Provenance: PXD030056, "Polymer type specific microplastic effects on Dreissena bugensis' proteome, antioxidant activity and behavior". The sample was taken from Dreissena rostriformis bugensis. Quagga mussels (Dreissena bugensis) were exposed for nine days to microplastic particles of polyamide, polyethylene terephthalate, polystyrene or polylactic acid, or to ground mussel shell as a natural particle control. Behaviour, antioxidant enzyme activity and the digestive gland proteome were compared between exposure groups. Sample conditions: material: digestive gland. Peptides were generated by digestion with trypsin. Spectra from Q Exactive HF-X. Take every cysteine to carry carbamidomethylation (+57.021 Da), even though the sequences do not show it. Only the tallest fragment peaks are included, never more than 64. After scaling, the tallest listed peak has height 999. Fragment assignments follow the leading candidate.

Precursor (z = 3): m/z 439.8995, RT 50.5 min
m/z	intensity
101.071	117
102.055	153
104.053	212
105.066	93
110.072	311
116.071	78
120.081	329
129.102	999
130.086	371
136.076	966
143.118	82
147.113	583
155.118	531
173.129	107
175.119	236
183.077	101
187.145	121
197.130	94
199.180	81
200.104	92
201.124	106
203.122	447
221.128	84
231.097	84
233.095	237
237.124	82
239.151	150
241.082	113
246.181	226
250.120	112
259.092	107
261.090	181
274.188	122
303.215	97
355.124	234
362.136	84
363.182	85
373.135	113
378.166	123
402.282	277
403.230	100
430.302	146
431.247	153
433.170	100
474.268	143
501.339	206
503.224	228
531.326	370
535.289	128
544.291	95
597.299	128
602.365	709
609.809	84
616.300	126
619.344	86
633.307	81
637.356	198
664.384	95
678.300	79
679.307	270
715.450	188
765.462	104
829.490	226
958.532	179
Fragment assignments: 147.11 y1 +K, 303.22 y2 +R, 402.28 y3 +V, 531.33 y4 +E, 602.37 y5 +A, 715.45 y6 +L, 829.49 y7 +N, 958.53 y8 +E, 544.29 y9^2 +E, 609.81 y10^2 +M, 129.10 y1-H2O, 130.09 y1-NH3, 535.29 y9-H2O^2, 203.12 a2, 355.12 int. EEN-H2O, 373.14 int. EEN, 102.06 Imm-E, 104.05 Imm-M
ID: VMEENLAEVRK, probability 0.99
Modified residues: none
Calculated mass: 1316.6758 Da
Share of listed intensity explained: 42%
Backbone bonds with an ion: 10 of 10
Protein match: Laminin subunit beta-1 (DPMN_004230, A0A9D4RVI1)
Observed mass: 1316.677 Da
Residues the ladder does not order: none